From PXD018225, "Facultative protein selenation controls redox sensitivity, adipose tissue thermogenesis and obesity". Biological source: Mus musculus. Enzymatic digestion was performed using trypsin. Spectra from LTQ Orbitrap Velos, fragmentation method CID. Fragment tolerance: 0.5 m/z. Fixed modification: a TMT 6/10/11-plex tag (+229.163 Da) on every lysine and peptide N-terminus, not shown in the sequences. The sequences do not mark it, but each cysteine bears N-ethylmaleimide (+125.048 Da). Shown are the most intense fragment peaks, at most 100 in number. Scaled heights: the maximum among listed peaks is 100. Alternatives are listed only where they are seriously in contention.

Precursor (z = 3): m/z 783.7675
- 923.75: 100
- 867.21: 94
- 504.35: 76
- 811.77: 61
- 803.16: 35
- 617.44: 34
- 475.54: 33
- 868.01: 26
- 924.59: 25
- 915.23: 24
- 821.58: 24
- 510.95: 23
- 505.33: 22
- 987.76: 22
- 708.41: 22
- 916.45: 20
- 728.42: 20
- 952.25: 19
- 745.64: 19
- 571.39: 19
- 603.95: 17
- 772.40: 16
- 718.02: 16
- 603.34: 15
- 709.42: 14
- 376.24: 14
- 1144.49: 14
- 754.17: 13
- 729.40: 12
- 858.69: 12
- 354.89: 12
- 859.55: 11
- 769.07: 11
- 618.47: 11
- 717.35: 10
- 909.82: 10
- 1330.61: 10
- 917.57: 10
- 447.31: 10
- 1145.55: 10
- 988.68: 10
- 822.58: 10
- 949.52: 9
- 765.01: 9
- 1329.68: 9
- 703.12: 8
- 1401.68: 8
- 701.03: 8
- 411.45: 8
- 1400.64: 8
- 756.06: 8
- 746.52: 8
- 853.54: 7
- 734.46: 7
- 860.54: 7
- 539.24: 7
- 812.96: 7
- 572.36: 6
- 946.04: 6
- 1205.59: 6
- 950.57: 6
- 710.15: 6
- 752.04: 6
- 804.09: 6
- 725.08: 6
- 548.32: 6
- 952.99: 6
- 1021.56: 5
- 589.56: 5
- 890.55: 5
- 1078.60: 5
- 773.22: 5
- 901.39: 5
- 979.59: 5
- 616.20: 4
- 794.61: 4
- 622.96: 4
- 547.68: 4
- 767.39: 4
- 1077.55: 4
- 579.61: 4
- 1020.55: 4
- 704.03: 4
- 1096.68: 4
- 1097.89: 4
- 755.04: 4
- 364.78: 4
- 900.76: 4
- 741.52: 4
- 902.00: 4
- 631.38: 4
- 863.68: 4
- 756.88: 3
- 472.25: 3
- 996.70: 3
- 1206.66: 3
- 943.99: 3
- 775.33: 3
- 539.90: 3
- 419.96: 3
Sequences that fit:
  EIVHIQAGQCGNQIGAK, probability 50%
  EIVHLQAGQCGNQIGAK, probability 50%
Measured neutral mass: 2348.281 Da
Peaks accounted for (first sequence): 376.24 = y1; 447.31 = y2; 504.35 = y3; 617.44 = y4; 745.64 = y5; 859.55 = y6; 1144.49 = y8; 1329.68 = y10; 1400.64 = y11; 701.03 = y11++; 765.01 = y12++; 472.25 = b2; 571.39 = b3; 708.41 = b4; 354.89 = b4++; 949.52 = b6; 475.54 = b6++; 1020.55 = b7; 510.95 = b7++; 1077.55 = b8; 603.34 = b9++; 717.35 = b10++; 803.16 = b12++; 867.21 = b13++; 923.75 = b14++; 952.25 = b15++; 987.76 = b16++; 728.42 = y5-NH3; 821.58 = y13++ or b5; 505.33 = y3 iso1; 572.36 = b3 iso1; 618.47 = y4 iso1; 729.40 = y5-NH3 iso1; 746.52 = y5 iso1; 860.54 = y6 iso1; 950.57 = b6 iso1; 1145.55 = y8 iso1; 1401.68 = y11 iso1